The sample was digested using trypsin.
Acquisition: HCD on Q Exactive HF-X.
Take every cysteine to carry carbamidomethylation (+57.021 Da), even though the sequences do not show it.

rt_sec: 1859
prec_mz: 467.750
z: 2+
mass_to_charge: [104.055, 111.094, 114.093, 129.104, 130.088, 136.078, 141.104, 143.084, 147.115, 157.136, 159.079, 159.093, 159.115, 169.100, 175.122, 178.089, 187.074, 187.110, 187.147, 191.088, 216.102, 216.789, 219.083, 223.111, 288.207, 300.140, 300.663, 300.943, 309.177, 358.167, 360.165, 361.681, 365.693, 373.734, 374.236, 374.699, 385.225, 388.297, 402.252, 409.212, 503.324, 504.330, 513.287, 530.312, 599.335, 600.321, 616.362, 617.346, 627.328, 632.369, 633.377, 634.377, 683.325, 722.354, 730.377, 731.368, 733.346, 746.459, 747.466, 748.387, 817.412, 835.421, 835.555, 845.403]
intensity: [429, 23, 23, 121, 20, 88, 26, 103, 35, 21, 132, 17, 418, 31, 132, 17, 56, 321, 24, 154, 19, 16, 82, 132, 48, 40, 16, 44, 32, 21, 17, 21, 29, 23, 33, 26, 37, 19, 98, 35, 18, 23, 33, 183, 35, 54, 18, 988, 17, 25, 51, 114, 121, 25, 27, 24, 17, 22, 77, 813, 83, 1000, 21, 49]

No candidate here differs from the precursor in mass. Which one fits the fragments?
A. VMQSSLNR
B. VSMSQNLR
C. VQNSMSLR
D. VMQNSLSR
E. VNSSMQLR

VSMSQNLR, choice B. Counting the matched b and y ions gives 3 for A, 10 for B, 3 for C, 2 for D and 3 for E.

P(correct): 0.99
Fragment assignments:
mz,ion
175.122,y1
288.207,y2
402.252,y3
530.312,y4
617.346,y5
309.177,y5++
748.387,y6
374.699,y6++
835.421,y7
187.110,b2
385.225,y3-NH3
513.287,y4-NH3
599.335,y5-H2O
600.321,y5-NH3
300.663,y5-NH3++
730.377,y6-H2O
731.368,y6-NH3
365.693,y6-H2O++
817.412,y7-H2O
409.212,y7-H2O++
169.100,b2-H2O
300.140,b3-H2O
159.115,a2
191.088,internal SM-CO
216.102,internal SQ
219.083,internal SM
104.055,Imm-M